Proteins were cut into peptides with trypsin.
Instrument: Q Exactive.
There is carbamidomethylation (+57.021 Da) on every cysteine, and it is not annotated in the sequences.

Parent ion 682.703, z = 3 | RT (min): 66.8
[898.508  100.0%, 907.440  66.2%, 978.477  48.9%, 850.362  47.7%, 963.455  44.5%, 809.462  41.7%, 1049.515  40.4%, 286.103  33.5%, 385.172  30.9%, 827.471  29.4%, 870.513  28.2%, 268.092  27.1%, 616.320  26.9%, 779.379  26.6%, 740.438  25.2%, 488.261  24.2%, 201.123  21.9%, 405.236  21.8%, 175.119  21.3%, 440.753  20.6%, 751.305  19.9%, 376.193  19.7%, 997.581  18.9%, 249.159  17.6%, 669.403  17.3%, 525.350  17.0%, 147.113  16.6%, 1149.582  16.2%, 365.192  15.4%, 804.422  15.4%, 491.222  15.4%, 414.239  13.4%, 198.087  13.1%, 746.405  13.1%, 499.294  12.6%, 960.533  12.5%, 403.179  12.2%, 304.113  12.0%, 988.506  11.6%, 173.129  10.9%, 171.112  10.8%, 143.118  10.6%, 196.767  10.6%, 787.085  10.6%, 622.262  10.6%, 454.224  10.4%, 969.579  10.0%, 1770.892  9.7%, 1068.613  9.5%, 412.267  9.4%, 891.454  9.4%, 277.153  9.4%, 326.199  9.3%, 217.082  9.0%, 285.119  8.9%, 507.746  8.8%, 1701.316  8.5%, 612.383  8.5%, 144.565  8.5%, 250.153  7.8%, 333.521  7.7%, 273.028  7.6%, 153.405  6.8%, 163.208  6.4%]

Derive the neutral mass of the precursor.
2045.087 Da = 3 × (m/z − 1.00728).

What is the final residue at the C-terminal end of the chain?
It is lysine (K).

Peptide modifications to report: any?
None.

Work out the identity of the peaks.
AV-CO internal 143.118
y1 147.113
AV internal 171.112
LS-CO internal 173.129
LS internal 201.123
y2-NH3 277.153
b7-H2O²⁺ 326.199
b9-H2O²⁺ 405.236
b4 412.267
b9²⁺ 414.239
b10-H2O²⁺ 440.753
y9²⁺ 454.224
y4 488.261
b11²⁺ 499.294
b5 525.350
b6 612.383
y6 616.320
b7 669.403
b8 740.438
y7 779.379
b9-H2O 809.462
b9 827.471
a10 870.513
b10 898.508
y9 907.440
a11 969.579
y10 978.477
b11 997.581
y11 1049.515
b12 1068.613

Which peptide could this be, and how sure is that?
RLAALSGASAVAAGAYGAHGFK
Confidence: very strong
Looks chimeric with: DTSVIVEMDNSR/2 at m/z 683.32, with y1 175.119, b2 217.082, b3 304.113, y3 376.193, b4 403.179, y4 491.222, y5 622.262, y6 751.305, y8 963.455